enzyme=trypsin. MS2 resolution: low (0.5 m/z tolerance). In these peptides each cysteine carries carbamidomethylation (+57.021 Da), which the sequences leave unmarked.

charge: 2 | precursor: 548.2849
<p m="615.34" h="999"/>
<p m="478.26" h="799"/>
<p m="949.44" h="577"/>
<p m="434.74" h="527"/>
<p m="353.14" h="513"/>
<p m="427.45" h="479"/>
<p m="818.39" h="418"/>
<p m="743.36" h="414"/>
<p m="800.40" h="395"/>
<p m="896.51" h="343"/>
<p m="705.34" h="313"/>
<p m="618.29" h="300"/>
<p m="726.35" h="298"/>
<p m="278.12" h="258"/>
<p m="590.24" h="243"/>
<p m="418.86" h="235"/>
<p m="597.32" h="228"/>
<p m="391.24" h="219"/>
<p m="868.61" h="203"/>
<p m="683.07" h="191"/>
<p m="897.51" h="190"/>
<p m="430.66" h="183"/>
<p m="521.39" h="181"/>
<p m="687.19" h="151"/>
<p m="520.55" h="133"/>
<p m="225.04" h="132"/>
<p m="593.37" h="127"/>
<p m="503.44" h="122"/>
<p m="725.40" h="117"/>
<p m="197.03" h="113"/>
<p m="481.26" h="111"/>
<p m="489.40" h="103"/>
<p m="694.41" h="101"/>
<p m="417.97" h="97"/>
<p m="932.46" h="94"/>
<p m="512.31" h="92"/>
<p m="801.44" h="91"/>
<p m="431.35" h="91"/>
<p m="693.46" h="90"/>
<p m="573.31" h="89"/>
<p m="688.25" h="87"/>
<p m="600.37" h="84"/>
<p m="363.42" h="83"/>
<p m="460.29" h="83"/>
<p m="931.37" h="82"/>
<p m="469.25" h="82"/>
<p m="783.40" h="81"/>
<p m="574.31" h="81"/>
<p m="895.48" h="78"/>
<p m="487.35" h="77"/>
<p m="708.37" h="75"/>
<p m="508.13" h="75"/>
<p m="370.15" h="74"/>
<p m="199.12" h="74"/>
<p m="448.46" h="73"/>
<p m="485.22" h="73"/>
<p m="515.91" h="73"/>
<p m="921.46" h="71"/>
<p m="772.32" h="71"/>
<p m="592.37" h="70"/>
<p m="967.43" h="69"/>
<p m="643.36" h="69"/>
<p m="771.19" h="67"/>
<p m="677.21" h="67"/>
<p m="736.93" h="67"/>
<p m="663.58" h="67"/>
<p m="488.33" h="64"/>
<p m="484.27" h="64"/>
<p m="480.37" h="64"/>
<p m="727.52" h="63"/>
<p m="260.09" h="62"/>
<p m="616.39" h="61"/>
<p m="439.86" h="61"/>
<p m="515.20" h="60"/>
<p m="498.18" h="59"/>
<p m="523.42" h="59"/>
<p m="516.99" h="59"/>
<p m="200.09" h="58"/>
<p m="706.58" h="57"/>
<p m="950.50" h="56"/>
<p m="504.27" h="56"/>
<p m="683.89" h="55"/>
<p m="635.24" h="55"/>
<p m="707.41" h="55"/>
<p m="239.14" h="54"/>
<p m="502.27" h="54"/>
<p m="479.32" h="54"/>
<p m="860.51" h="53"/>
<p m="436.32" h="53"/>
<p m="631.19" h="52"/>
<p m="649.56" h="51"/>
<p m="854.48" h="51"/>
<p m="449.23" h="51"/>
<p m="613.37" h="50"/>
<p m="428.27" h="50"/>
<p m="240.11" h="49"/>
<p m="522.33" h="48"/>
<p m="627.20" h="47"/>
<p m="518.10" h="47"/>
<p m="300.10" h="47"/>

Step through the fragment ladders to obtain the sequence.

The uncharged mass of the precursor at m/z 548.2849 (2+) is 1094.555 Da.

The y series goes from the C-terminus, and its starting value is water plus a proton (19.018):
y2 278.12: +259.10 = tentatively C(+57.02) + V, or K/Q + M, order unknown
y3 391.24: +113.12 = L/I
y4 478.26: +87.02 = S
y5 615.34: +137.08 = H
y6 743.36: +128.02 = K/Q
Last y ion to whole peptide (MH+): 352.20 = residues not identified by this step

Beginning at a proton (1.007), read the b ions from the N-terminus:
b2 225.04: +224.03 = tentatively H + S, order unknown
b3 353.14: +128.10 = K/Q
b4 481.26: +128.12 = K/Q
b5 618.29: +137.03 = H
b6 705.34: +87.05 = S
b7 818.39: +113.05 = L/I
b8 949.44: +131.05 = M
From the final b ion to the full peptide (MH+, water subtracted): 128.11 = K/Q

Reading, N- to C-terminus: <gap 224.03>(K/Q)(K/Q)HSLM(K/Q) (unresolved stretches are given as masses). I and L are not distinguished.

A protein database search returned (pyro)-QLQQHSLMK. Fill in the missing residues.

224.03 = (pyro)-QL (calculated 224.116)
Calculated mass 1094.554 Da; observed 1094.555 Da.

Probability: 0.99
Fragment ions: 615.34 y5, 478.26 y4, 949.44 b8, 353.14 b3, 818.39 b7, 743.36 y6, 800.40 b7-H2O, 705.34 b6, 618.29 b5, 726.35 y6-NH3, 278.12 y2, 590.24 a5, 597.32 y5-H2O, 391.24 y3, 225.04 b2, 725.40 y6-H2O, 197.03 a2, 481.26 b4, 932.46 b8-NH3, 801.44 b7-H2O 13C, 600.37 b5-H2O, 460.29 y4-H2O, 931.37 b8-H2O, 921.46 a8, 727.52 y6-NH3 13C, 260.09 y2-H2O, 616.39 y5 13C, 950.50 b8 13C, 479.32 y4 13C, 854.48 y7-NH3